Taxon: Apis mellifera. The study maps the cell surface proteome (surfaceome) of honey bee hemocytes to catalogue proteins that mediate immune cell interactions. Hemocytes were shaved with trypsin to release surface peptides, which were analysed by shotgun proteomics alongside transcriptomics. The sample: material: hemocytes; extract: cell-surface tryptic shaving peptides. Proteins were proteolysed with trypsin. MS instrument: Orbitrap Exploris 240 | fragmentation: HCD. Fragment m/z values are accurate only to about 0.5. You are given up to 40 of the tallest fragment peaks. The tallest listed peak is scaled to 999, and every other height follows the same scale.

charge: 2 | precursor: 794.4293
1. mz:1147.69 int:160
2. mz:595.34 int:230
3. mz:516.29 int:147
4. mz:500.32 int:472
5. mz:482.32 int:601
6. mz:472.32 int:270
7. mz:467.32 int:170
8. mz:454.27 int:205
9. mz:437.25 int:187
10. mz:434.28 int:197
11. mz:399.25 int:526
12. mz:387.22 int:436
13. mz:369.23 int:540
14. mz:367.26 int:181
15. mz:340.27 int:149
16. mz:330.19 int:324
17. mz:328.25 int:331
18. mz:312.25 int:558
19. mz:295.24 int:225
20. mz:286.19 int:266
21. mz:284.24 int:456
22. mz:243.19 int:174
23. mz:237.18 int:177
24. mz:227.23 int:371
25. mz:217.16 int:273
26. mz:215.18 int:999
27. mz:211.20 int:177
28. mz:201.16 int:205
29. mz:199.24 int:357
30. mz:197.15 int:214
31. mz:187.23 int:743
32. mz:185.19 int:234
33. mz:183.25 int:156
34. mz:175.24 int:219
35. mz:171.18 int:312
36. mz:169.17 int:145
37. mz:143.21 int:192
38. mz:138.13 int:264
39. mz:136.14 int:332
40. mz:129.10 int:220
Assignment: TLILVDDDVAVTGEK
Reliability: weak, 55%
Could also be: none found
Observed mass: 1586.844 Da
Ion assignments: 129.10 y1-18; 187.23 a2; 197.15 b2-18; 215.18 b2; 328.25 b3; 434.28 y4; 467.32 y9^2; 516.29 y5-17; 1147.69 y11